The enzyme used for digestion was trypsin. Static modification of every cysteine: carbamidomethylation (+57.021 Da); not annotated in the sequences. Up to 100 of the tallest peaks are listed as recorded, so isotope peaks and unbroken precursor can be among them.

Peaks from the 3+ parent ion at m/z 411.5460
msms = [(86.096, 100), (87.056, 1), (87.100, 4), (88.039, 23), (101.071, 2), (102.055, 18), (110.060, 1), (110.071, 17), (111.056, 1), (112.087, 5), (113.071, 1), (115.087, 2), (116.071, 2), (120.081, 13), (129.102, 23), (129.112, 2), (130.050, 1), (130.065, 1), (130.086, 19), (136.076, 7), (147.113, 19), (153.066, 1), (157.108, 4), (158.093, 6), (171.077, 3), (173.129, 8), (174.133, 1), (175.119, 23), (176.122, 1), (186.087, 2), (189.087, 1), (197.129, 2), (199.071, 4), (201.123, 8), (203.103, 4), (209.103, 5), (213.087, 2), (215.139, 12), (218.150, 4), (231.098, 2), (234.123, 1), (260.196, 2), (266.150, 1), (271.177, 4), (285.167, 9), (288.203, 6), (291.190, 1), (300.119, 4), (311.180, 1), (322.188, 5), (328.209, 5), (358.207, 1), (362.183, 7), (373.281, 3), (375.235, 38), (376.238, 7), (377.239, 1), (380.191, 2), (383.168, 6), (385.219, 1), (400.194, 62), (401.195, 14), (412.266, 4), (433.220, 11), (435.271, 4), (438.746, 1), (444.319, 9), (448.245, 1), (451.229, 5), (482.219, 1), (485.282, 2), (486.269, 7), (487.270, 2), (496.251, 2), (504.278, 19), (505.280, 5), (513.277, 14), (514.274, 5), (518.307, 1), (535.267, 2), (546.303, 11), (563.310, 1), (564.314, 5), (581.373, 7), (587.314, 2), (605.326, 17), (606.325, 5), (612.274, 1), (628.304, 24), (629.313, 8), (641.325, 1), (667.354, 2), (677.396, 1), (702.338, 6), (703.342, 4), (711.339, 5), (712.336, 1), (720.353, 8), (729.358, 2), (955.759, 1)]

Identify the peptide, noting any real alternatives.
RQDLDTESLR
Probability correct: 99%
Could also be: none

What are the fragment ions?
immonium L/I: 86.096
immonium L/I isotope: 87.100
immonium D: 88.039
immonium Q: 101.071
immonium E: 102.055
immonium R-NH3: 112.087
a1: 129.112
y1-H2O: 157.108
y1-NH3: 158.093
int. SL-CO: 173.129
int. SL-CO isotope: 174.133
y1: 175.119
y1 isotope: 176.122
int. SL: 201.123
int. TE-CO: 203.103
int. TE-H2O: 213.087
int. TE: 231.098
y2-NH3: 271.177
b2: 285.167
y2: 288.203
y3-NH3: 358.207
y3: 375.235
y3 isotope: 376.238
y3 2nd isotope: 377.239
b3-NH3: 383.168
b3: 400.194
b3 isotope: 401.195
a4: 485.282
y4-H2O: 486.269
y4-H2O isotope: 487.270
b4-NH3: 496.251
y4: 504.278
y4 isotope: 505.280
b4: 513.277
y5-H2O: 587.314
y5: 605.326
y5 isotope: 606.325
b5: 628.304
b5 isotope: 629.313
y6-H2O: 702.338
y6-H2O isotope: 703.342
b6-H2O: 711.339
y6: 720.353
b6: 729.358

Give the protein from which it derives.
Porphobilinogen deaminase (hemC, P56140, Helicobacter pylori), residues 137 to 146.

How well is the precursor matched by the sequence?
The expected m/z is 411.5458, making the error +0.4 ppm.

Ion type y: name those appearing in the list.
y1, y2, y3, y4, y5 and y6.